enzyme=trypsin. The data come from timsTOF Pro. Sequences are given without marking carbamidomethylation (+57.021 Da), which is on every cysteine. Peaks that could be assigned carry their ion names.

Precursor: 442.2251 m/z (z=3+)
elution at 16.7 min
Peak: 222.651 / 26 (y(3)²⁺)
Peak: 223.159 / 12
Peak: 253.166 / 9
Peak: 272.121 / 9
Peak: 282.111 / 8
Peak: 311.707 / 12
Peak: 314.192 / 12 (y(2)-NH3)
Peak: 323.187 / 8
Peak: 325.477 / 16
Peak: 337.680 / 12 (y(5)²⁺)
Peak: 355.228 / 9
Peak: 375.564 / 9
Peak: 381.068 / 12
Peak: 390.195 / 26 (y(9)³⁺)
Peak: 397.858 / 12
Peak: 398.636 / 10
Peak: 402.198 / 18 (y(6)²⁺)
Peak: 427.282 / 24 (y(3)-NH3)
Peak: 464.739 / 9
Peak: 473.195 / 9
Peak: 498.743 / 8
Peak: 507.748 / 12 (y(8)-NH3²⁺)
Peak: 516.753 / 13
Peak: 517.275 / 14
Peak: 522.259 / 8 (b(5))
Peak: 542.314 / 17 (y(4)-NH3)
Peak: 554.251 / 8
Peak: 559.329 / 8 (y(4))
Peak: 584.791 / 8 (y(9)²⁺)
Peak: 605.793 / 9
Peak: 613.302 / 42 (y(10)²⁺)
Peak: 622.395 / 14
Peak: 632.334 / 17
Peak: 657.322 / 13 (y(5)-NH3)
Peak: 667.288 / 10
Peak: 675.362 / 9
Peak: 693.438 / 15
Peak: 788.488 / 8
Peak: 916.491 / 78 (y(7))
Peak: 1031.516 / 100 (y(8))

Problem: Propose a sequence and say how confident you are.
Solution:
1) VGHDLEDDIRR (secure)